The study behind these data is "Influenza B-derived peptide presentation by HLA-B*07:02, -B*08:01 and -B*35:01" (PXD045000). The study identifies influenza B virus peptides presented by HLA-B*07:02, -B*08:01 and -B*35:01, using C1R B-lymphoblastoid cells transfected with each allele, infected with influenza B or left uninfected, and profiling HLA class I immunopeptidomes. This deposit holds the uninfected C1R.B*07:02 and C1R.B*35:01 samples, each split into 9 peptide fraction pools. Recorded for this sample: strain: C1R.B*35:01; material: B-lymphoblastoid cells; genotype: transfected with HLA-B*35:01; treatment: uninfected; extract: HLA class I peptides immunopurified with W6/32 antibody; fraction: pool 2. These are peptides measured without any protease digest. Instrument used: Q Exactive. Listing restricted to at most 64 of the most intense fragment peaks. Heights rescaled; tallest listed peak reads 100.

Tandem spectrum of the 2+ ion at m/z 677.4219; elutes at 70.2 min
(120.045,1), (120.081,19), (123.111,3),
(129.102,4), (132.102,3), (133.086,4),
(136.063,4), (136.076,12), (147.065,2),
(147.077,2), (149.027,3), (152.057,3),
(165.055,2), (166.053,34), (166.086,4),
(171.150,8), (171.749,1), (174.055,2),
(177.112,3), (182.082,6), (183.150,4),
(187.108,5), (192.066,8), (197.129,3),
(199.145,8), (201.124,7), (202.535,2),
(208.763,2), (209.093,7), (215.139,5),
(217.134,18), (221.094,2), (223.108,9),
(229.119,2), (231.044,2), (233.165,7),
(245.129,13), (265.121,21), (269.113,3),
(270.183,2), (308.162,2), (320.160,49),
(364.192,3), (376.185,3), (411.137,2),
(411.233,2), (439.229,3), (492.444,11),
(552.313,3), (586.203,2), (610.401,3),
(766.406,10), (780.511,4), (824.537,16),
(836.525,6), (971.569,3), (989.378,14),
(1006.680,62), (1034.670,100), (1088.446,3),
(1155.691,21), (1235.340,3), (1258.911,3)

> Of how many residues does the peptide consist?
13 residues long.

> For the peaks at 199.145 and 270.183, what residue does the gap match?
Gap of 71.038 observed, consistent with residue mass 71.037 for alanine (A).

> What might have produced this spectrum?
VVALARLTPIPFG
Chance of being right: 0.99

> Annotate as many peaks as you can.
immonium F at 120.081, a2 at 171.150, int. LT-H2O at 197.129, b2 at 199.145, int. LT at 215.139, int. PF-CO at 217.134, y2 at 223.108, int. PF at 245.129, b3 at 270.183, y3 at 320.160, b6 at 610.401, b8 at 824.537, y9 at 971.569, a10 at 1006.680, b10 at 1034.670, y11 at 1155.691